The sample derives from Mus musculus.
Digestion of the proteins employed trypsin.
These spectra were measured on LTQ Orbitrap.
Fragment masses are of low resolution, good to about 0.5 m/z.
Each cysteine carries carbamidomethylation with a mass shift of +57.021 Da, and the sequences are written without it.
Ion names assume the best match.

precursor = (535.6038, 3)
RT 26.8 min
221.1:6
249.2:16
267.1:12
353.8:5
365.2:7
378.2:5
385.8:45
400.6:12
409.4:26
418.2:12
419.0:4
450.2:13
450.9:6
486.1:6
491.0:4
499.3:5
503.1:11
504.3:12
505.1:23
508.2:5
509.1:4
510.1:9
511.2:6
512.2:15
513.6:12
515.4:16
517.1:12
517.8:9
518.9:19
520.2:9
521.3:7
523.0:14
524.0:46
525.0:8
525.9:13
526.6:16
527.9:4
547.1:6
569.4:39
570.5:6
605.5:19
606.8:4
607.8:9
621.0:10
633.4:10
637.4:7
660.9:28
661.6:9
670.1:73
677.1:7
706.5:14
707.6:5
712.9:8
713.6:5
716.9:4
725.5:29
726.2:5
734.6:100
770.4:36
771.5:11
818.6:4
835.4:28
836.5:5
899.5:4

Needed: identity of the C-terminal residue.
Arginine, R.

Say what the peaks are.
734.6 → y12++
670.1 → y11++
524.0 → y9++
385.8 → b6++
569.4 → y5+
770.4 → b6+
835.4 → y7+
605.5 → y10++
518.9 → b8++
249.2 → b2-H2O+
512.2 → y4+
706.5 → y6+
450.2 → b7++
418.2 → y7++
267.1 → b2+
771.5 → b6+ isotope
621.0 → b10++
712.9 → b12++
637.4 → b5-H2O+
570.5 → y5+ isotope
378.2 → b3-H2O+
836.5 → y7+ isotope
707.6 → y6+ isotope
353.8 → y6++
899.5 → b7+

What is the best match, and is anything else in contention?
  HEER(+6.02)PDEHGFIAR(+6.02) - very high, 99%

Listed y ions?
y4, y5, y6, y7, y9, y10, y11 and y12.

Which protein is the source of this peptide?
Heat shock protein beta-6 (Hspb6, Q5EBG6), residues 103 to 115.

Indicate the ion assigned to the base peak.
Peak at m/z 734.6, assigned y12++: the last 12 residues (EERPDEHGFIAR), charge 2+.

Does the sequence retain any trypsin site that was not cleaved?
Zero.